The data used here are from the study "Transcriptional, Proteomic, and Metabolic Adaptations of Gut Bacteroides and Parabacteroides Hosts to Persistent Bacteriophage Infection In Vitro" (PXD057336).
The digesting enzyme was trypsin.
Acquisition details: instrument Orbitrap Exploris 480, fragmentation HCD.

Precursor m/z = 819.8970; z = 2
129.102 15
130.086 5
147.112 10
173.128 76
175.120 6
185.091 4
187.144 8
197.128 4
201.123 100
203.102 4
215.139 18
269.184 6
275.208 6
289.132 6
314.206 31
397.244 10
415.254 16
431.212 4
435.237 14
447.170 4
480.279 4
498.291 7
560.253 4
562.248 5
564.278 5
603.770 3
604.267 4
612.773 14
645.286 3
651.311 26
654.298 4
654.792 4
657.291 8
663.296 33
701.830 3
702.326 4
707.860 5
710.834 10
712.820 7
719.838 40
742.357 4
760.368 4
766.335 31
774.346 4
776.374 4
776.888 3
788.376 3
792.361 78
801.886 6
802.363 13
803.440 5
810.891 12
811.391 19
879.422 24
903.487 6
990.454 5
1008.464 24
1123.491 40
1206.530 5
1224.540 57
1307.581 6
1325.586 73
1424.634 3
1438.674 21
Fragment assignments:
147.112: y1 +K
275.208: y2 +K
435.237: y3 +C[Carbamidomethyl]
564.278: y4 +E
651.311: y5 +S
766.335: y6 +D
879.422: y7 +I
1008.464: y8 +E
1123.491: y9 +D
562.248: y9++
1224.540: y10 +T
612.773: y10++
1325.586: y11 +T
663.296: y11++
1438.674: y12 +L
719.838: y12++
776.374: y13++ +L
201.123: b2 +SL
314.206: b3 +L
415.254: b4 +T
760.368: b7 +TDE
129.102: y1-H2O
130.086: y1-NH3
431.212: y7-H2O++
990.454: y8-H2O
1206.530: y10-H2O
603.770: y10-H2O++
1307.581: y11-H2O
710.834: y12-H2O++
397.244: b4-H2O
498.291: b5-H2O
742.357: b7-H2O
173.128: a2
810.891: precursor-H2O++
185.091: int(TT-H2O)
187.144: int(LT-CO)
197.128: int(LT-H2O)
203.102: int(TT)
215.139: int(LT)
289.132: int(C[Carbamidomethyl]K)
447.170: int(TTDE)
604.267: y10-H2O++ M+1
811.391: precursor-H2O++ M+1
First choice: SLLTTDEIDSEC[Carbamidomethyl]KK (99%)
PTMs: carbamidomethylation on C12
Elemental formula: C67H115N17O28S
Error: -1.4 ppm
Explained intensity: 82%
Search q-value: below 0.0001
From protein: Uncharacterized protein (DWX27_03540, A0A3E4KX90)
Location: 70-83
Protein's organism: Bacteroides intestinalis
Precursor neutral mass: 1637.779 Da
Order not fixed by the main ion series: none